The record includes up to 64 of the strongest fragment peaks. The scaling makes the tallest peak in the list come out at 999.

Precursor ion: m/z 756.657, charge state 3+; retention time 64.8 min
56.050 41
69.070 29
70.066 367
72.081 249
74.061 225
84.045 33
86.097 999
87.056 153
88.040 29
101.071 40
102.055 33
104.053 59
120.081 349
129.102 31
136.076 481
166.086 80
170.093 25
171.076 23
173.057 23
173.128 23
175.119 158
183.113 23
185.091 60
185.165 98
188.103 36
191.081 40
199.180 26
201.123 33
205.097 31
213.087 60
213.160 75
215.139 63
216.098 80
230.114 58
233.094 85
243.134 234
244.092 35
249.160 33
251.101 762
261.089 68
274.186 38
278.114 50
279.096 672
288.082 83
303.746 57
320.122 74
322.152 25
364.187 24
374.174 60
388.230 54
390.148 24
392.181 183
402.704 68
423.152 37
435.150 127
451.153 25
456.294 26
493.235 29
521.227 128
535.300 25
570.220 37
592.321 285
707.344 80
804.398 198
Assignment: DYIEMFGDDYNTPDGFNVR
Certainty: 0.99
Modifications: none
Explained intensity: 86%
Cleavages seen: 10 of 18
Protein: UDP-glucose 4-epimerase (FTRO_0070890, A0A3F3H110)
Residues: 203-221
Precursor neutral mass: 2266.949 Da
Order not shown by the fragments: D1-Y2, M5-T12
Peaks accounted for: y1 = 175.119, y2 = 274.186, y3 = 388.230, y4 = 535.300, y5 = 592.321, y6 = 707.344, y7 = 804.398, y7++ = 402.704, b2 = 279.096, b3 = 392.181, b4 = 521.227, b2-H2O = 261.089, b3-H2O = 374.174, a1 = 88.040, a2 = 251.101, a3 = 364.187, int. GD = 173.057, int. PD-CO = 185.091, int. NT-CO = 188.103, int. FG = 205.097, int. PD = 213.087, int. IE-CO = 215.139, int. NT = 216.098, int. IE = 243.134, int. YN = 278.114, int. GDD = 288.082, int. FGD = 320.122, int. FGDD = 435.150, Imm-P = 70.066, Imm-V = 72.081, Imm-T = 74.061, Imm-E-H2O = 84.045, Imm-L/I = 86.097, Imm-N = 87.056, Imm-E = 102.055, Imm-M = 104.053, Imm-F = 120.081, Imm-Y = 136.076

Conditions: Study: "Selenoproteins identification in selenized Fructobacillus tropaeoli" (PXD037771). Sample from Fructobacillus tropaeoli. Recorded for this sample: strain: CRL 2034; material: cell-free extract; medium: MRSf; time: 24 h growth; extract: size-exclusion chromatography selenium peak fraction, trypsin digest. Cleaved with trypsin. Precursors were fragmented using HCD; instrument: Q Exactive HF.